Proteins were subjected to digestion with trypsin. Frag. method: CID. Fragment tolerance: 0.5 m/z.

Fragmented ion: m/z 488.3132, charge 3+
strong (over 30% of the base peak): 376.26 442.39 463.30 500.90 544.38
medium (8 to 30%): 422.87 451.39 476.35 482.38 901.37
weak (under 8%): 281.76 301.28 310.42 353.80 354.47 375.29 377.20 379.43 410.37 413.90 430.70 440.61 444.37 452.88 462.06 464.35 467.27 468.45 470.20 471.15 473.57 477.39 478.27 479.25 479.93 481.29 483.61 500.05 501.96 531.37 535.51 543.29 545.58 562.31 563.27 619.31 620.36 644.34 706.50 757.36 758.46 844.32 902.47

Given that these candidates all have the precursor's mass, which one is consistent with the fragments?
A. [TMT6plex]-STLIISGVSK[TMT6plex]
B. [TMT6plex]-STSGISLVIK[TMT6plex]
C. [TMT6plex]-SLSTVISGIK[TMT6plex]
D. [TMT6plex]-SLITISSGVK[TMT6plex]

Result: A, [TMT6plex]-STLIISGVSK[TMT6plex].

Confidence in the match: 99%
Ion assignments: 281.76 [y3²⁺], 353.80 [y5²⁺], 376.26 [y1], 377.20 [y1+i], 379.43 [b5²⁺], 410.37 [y6²⁺], 422.87 [b6²⁺], 442.39 [b7-H2O²⁺], 451.39 [b7²⁺], 463.30 [y2], 464.35 [y2+i], 482.38 [precursor-H2O³⁺], 500.90 [b8²⁺], 544.38 [b9²⁺], 562.31 [y3], 563.27 [y3+i], 619.31 [y4], 620.36 [y4+i], 644.34 [b4], 706.50 [y5], 757.36 [b5], 758.46 [b5+i], 901.37 [b7], 902.47 [b7+i]